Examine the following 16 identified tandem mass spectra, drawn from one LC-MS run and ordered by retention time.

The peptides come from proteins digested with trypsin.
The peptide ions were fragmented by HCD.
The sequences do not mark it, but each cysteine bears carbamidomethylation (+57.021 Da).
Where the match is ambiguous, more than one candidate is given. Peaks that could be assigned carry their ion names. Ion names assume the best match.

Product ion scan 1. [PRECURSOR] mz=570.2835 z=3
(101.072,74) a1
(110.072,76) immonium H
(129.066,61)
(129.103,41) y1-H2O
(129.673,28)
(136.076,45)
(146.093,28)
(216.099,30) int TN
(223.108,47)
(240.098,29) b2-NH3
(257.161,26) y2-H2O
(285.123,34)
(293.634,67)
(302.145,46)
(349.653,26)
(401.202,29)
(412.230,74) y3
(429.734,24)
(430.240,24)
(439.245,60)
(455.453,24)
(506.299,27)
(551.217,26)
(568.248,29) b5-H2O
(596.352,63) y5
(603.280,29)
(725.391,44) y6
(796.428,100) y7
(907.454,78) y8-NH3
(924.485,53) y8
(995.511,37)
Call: QQTNNQAQAEALHQK 0.90

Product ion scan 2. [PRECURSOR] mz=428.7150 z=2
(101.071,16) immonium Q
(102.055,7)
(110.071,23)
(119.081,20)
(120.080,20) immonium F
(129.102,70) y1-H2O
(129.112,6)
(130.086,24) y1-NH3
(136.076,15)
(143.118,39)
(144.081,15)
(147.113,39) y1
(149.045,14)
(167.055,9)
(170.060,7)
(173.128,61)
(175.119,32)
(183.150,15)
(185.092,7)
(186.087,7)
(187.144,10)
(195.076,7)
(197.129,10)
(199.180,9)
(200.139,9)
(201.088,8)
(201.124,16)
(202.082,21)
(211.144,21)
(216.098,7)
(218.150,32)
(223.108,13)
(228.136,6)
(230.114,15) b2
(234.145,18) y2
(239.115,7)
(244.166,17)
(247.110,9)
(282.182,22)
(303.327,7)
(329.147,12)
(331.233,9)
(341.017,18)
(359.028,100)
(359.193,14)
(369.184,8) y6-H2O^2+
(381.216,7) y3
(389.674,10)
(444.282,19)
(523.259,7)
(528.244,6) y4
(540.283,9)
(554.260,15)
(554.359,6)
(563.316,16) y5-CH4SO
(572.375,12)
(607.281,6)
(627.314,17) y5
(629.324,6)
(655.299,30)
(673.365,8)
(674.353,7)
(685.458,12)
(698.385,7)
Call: TQVM[+15.9949]FSK 0.90

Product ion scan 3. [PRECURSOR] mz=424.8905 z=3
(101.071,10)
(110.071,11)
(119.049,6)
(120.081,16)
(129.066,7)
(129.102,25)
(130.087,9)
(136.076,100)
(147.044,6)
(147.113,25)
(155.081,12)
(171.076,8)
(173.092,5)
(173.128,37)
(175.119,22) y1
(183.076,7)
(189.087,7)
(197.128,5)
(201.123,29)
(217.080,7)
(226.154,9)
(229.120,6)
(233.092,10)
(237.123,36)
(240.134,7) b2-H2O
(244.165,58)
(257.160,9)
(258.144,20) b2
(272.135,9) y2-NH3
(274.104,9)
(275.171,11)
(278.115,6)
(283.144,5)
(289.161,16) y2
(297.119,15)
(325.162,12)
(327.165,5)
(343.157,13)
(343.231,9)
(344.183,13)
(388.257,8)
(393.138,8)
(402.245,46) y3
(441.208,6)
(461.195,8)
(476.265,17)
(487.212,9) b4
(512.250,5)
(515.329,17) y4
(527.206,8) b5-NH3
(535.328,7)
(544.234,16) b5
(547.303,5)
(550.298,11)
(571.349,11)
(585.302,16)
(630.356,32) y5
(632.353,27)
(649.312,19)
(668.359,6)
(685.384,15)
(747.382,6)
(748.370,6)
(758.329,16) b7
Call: KENDGVDIINR 0.99

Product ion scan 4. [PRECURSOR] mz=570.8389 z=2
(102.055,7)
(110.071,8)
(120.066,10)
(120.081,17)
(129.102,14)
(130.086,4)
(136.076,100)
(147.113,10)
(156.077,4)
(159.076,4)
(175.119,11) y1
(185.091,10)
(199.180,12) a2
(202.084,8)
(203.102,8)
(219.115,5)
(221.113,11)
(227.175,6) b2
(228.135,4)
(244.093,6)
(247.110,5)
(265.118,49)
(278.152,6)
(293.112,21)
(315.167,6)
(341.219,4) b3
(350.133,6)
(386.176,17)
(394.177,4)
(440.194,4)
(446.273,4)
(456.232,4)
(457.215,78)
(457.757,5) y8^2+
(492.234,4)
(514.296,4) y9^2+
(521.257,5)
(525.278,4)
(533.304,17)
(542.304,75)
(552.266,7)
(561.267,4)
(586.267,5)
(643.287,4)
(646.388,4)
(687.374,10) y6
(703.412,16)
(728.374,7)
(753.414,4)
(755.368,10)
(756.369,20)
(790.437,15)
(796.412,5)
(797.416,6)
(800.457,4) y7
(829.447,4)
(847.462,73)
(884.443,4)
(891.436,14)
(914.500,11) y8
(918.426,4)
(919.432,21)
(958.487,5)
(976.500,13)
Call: LLNLDAKPTR 0.90

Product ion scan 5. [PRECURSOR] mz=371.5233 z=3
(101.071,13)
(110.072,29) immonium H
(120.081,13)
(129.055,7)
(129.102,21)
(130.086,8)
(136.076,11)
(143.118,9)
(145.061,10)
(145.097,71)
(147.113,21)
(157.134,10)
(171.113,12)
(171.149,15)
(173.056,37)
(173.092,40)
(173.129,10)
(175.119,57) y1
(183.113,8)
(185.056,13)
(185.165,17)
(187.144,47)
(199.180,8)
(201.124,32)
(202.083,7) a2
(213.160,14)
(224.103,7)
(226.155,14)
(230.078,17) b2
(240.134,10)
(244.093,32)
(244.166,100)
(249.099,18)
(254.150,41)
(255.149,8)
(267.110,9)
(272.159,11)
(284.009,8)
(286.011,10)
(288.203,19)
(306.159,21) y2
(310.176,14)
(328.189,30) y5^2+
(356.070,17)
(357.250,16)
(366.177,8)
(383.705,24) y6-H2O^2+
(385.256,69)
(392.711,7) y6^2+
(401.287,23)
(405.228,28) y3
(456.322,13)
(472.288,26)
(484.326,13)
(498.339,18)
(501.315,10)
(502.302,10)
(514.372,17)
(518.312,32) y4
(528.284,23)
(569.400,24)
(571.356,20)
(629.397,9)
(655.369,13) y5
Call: DNVEHLVMR 0.99

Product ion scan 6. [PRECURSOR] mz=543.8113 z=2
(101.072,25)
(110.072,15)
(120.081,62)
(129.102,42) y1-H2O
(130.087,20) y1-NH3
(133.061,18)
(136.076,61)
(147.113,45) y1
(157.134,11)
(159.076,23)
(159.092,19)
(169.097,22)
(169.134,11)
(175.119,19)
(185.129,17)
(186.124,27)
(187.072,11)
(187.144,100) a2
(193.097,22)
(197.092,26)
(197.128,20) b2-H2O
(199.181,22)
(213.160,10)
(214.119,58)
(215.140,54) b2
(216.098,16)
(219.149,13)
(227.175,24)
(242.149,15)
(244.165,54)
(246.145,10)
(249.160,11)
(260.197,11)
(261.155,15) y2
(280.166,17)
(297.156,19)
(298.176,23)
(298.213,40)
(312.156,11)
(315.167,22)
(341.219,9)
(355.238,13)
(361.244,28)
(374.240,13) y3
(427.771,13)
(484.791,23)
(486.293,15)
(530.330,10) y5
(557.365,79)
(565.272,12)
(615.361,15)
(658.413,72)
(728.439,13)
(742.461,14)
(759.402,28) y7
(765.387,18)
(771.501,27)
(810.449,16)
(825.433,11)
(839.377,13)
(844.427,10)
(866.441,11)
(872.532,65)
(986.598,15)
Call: TLINDGVLNK 0.99

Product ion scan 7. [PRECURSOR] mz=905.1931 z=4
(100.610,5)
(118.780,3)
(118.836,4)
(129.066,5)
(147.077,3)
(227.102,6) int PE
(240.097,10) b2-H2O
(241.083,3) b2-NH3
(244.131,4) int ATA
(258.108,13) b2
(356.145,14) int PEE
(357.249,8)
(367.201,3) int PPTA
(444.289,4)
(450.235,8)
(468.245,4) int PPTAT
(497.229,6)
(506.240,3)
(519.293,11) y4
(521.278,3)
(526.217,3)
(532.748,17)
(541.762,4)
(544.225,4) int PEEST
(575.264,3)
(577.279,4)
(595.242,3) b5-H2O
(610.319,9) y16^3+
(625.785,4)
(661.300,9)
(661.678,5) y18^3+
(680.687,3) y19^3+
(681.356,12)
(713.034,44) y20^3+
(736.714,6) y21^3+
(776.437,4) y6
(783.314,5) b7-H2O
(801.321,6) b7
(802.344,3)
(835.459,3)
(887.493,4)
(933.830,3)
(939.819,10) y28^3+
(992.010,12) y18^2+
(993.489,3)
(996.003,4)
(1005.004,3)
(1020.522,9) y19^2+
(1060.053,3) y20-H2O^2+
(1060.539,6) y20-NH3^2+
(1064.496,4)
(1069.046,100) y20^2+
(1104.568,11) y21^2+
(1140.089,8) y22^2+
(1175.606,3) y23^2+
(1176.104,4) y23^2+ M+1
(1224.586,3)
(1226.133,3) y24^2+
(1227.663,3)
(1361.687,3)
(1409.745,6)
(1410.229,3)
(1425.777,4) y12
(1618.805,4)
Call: EQPEESTPPTATAAAPGPGCAATPAPLRDEKPQFK 0.90

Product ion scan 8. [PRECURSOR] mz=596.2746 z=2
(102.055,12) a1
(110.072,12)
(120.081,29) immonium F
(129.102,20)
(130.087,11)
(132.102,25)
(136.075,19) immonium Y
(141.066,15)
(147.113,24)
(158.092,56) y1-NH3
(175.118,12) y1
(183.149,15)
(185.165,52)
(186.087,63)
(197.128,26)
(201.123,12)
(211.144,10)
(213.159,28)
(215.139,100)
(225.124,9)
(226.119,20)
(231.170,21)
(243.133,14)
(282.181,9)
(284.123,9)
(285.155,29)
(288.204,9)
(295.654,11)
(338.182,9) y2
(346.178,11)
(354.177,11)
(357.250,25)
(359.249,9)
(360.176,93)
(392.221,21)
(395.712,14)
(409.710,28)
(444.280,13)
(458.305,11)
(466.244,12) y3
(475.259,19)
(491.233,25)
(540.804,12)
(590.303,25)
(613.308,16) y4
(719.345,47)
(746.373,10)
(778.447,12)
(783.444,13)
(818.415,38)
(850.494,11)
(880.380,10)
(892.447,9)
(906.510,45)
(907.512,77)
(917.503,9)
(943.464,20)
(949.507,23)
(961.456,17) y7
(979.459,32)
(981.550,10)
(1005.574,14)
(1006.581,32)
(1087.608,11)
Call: ETSNFFQYR 0.90

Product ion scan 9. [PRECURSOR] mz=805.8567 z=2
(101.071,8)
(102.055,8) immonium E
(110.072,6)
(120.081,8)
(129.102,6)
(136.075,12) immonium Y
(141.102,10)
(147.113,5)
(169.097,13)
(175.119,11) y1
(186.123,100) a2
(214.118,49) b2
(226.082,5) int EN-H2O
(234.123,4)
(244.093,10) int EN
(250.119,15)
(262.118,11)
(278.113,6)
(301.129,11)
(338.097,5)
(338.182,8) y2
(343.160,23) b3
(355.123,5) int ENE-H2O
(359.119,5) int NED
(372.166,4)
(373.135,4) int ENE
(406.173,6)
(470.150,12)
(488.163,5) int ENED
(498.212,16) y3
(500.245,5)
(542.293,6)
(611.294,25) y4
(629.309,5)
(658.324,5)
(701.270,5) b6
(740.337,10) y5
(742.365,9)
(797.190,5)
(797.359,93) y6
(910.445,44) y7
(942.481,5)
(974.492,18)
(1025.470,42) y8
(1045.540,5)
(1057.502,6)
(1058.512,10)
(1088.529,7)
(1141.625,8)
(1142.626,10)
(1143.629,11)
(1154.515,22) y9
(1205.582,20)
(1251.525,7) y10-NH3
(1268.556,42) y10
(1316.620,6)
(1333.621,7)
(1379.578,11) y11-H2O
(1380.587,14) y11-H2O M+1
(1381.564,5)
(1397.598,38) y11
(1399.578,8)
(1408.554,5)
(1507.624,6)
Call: NVENEDIGELCYR 0.99

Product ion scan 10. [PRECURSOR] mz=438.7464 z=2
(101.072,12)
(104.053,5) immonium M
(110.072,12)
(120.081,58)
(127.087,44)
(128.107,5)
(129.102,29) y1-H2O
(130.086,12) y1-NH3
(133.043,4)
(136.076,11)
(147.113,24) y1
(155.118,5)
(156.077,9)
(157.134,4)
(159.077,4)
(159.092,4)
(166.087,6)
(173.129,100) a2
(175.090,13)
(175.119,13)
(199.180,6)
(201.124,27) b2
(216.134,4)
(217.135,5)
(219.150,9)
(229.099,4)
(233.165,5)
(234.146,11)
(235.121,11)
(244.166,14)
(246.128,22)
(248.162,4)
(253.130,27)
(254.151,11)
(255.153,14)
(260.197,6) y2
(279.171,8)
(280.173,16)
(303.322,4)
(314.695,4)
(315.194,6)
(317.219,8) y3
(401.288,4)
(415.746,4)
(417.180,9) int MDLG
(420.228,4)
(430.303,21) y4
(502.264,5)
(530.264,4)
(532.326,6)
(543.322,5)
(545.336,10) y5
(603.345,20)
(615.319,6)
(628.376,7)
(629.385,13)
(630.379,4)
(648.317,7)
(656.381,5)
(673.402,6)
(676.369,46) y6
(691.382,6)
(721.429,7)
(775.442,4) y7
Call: TVMDLGLK 0.99

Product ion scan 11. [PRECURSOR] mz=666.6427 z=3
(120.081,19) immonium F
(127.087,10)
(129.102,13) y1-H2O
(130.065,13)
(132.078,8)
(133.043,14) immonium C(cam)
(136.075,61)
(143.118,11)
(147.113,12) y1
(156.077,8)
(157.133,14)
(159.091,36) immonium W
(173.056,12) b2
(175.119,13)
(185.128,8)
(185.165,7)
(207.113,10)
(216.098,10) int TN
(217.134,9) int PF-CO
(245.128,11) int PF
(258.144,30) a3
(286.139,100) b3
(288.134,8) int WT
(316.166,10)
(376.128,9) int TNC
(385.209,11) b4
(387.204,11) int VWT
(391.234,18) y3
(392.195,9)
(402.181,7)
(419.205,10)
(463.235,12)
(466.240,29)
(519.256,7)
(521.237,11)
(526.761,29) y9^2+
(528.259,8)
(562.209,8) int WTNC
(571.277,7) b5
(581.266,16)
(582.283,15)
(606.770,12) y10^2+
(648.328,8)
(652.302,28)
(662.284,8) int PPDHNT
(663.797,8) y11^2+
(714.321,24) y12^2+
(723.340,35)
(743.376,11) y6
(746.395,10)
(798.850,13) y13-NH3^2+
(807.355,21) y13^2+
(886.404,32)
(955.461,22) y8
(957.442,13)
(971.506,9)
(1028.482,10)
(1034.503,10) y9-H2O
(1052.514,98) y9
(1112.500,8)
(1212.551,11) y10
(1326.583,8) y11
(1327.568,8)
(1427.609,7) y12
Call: DGLVWTNCPPDHNTPFK 0.99

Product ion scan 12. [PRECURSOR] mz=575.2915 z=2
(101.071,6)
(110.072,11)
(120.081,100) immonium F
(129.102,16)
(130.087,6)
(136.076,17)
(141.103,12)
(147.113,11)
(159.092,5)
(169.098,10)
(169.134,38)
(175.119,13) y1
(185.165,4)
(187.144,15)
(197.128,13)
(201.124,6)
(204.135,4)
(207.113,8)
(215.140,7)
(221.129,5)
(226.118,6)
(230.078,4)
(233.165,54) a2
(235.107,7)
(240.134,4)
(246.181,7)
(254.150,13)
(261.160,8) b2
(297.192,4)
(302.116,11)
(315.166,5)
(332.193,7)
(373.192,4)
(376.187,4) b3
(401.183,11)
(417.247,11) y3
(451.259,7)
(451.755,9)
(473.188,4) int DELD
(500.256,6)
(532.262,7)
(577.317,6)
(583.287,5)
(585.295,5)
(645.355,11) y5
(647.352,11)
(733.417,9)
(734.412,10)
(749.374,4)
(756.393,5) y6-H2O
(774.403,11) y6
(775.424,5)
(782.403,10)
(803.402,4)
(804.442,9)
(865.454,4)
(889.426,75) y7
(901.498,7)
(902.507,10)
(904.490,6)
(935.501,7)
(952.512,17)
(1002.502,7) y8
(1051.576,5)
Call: FIDELDIER 0.99

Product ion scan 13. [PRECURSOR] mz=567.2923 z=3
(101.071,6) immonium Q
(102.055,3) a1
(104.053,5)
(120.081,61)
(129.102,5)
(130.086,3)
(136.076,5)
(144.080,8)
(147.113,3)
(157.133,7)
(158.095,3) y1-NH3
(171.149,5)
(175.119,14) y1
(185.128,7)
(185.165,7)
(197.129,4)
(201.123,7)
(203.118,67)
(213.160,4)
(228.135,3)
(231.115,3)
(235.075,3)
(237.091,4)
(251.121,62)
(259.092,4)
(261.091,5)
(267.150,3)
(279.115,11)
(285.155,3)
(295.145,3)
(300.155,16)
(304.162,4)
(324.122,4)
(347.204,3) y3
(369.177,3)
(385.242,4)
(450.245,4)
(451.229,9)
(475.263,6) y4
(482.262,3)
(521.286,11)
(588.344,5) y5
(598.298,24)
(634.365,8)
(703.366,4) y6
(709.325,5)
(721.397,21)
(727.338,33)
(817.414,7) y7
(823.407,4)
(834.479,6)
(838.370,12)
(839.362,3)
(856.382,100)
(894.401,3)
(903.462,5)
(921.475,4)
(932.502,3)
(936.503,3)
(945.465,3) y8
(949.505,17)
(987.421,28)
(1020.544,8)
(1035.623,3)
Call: EDIINGLQNDLQTAR 0.90
Looks chimeric with: FMEEFFER (2+), giving 279.115 is b2 | 304.162 is y2 | 451.229 is y3 | 598.298 is y4 | 727.338 is y5 | 856.382 is y6 | 987.421 is y7

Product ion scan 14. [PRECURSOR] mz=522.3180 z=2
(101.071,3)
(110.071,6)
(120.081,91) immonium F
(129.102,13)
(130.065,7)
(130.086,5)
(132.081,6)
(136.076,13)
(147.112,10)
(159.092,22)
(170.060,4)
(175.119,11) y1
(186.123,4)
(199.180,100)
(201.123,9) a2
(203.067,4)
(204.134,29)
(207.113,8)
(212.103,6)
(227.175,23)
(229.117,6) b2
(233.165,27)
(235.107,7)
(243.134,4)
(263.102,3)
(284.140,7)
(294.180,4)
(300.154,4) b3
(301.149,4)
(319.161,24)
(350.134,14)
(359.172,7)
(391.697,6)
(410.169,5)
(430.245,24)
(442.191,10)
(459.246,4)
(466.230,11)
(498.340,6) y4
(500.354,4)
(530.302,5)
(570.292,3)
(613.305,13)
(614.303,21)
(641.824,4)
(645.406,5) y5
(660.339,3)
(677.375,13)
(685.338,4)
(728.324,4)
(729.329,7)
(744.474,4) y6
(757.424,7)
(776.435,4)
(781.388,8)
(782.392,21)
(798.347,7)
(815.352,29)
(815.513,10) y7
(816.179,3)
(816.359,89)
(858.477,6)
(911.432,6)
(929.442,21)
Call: VEAVFPILR 0.99

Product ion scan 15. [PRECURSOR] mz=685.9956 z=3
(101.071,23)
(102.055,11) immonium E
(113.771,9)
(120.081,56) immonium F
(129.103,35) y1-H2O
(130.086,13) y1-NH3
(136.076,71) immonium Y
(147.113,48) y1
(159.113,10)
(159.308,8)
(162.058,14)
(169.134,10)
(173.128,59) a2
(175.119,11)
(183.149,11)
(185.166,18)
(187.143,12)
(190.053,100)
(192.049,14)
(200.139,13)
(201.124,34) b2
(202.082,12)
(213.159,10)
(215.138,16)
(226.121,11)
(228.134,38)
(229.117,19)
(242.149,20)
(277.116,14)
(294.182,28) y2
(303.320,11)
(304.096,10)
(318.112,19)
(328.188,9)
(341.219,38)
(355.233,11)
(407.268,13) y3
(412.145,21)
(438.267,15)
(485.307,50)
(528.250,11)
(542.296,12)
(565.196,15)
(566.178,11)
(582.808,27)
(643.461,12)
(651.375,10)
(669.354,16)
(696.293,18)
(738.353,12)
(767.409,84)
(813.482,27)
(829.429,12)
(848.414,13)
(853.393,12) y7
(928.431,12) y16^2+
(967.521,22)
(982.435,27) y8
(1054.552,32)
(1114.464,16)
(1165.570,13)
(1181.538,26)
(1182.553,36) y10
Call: SLYGPNEITVEDDESLFK 0.90

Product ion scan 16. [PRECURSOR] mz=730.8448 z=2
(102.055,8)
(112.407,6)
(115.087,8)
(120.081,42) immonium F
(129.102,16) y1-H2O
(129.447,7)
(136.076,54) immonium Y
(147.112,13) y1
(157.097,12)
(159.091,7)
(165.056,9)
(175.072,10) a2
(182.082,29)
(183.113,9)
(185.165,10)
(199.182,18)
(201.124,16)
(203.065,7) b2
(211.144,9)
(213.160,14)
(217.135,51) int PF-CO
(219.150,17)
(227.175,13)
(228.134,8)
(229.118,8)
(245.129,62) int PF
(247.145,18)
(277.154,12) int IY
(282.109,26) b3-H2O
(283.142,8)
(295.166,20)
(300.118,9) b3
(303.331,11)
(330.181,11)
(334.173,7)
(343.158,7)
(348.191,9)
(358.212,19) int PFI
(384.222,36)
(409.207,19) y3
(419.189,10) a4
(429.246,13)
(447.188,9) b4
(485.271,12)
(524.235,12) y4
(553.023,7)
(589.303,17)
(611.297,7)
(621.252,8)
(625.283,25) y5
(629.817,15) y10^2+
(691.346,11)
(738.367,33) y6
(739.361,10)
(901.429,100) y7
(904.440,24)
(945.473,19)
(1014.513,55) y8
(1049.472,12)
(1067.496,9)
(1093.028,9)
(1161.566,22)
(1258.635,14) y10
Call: DSPFIYLTDFDK 0.90